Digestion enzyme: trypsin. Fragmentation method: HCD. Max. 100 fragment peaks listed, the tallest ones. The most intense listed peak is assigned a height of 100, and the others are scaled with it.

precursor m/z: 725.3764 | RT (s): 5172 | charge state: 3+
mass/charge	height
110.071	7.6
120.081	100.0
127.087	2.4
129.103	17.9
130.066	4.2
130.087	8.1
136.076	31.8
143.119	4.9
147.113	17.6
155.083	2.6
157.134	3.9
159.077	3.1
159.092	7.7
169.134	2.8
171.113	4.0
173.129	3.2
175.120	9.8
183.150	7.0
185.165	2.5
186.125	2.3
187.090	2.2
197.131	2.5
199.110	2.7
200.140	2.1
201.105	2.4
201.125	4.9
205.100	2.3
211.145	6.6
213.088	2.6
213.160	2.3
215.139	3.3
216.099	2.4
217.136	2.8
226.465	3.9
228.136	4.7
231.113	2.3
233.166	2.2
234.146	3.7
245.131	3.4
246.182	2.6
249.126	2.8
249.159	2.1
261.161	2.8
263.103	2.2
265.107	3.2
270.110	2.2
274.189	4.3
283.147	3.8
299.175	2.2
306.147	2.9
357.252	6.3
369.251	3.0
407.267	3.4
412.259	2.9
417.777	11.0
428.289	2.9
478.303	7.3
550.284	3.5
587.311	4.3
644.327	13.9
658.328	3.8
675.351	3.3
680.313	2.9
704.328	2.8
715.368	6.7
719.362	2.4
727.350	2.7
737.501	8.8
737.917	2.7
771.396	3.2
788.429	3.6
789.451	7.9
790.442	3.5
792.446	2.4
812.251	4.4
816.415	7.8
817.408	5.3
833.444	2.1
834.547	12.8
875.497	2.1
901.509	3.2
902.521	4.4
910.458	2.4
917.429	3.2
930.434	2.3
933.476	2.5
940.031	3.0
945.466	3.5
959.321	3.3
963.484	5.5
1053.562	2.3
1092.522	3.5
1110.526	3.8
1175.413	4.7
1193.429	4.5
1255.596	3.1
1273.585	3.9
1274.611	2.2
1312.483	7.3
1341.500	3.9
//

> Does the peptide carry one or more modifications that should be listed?
The answer is no.

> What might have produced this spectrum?
TGFAAINLIYFFTAGPDEVK
Estimated confidence: 99%
Other possibilities: none in contention

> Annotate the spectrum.
mz,ion
120.081,immonium F
127.087,internal GP-CO
129.103,y1-H2O
130.087,y1-NH3
136.076,immonium Y
147.113,y1
155.083,internal GP
159.077,b2
200.140,internal IN-CO
213.088,internal PD
228.136,internal IN
231.113,internal FT-H2O
246.182,y2
249.126,internal FT
270.110,internal GPD
299.175,internal AIN
306.147,b3
412.259,internal AINL
587.311,y5
644.327,y6
658.328,b7-NH3
675.351,b7
715.368,y7
719.362,p-H2O³⁺
771.396,b8-NH3
788.429,b8
816.415,y8
901.509,b9
945.466,y9-H2O
963.484,y9
1092.522,y10-H2O
1255.596,y11-H2O

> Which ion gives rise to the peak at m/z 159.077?
m/z 159.077 is labelled b2, which refers to the first 2 residues (TG), charge 1+.

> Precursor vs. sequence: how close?
The computed m/z is 725.3771; the error is therefore -1.0 ppm.

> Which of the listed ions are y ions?
y1, y2, y5, y6, y7, y8 and y9.